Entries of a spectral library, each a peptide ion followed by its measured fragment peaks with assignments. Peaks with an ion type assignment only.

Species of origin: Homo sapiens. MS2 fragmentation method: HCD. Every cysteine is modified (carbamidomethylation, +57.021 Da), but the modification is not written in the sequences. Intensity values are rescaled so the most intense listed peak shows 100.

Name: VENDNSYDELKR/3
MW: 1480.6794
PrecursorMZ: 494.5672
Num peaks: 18
136.08 47 immonium Y
175.12 59 y1
201.12 100 a2
229.12 62 b2
416.30 7 y3
512.76 11 y8^2+
513.26 11 y8^2+ iso1
545.34 10 y4
570.27 20 y9^2+
627.29 26 y10^2+
660.37 50 y5
682.81 22 y11-H2O^2+
691.81 7 y11^2+
692.32 9 y11^2+ iso1
823.43 35 y6
910.47 39 y7
1024.50 13 y8
1139.53 7 y9
Estimated probability: 99%

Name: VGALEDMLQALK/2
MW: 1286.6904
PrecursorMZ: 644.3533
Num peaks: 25
101.07 6 immonium Q
102.06 21 immonium E
129.10 28 a2
130.09 8 y1-NH3
147.11 33 y1
157.10 99 b2
157.13 17 internal AL-CO
185.13 7 internal AL
215.14 6 internal LE-CO
228.13 100 b3
242.15 21 internal LQ
243.13 16 internal LE
260.19 5 y2
313.22 20 y3-H2O
331.23 19 y3
341.22 7 b4
371.19 17 internal GALE
442.27 9 y4-NH3
459.29 17 y4
572.37 17 y5
703.41 22 y6
818.45 58 y7
947.49 83 y8
1060.57 36 y9
1188.62 36 y11
Estimated probability: 99%

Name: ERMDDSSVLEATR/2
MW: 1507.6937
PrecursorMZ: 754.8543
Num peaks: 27
102.06 14 a1
158.09 11 y1-NH3
175.12 60 y1
243.13 7 internal LE
259.14 12 y2-NH3
269.12 20 b2-NH3
286.15 14 b2
330.18 10 y3-NH3
347.20 36 y3
476.25 10 y4
532.22 33 b4
589.33 11 y5
629.24 7 b5-H2O
647.25 68 b5
681.82 9 y12-NH3^2+
688.40 7 y6
690.33 53 y12^2+
745.85 100 precursor-H2O^2+
775.43 10 y7
862.46 81 y8
920.38 15 b8
977.49 37 y9
1033.46 9 b9
1092.52 15 y10
1162.50 24 b10
1223.56 24 y11
1233.54 9 b11
Estimated probability: 99%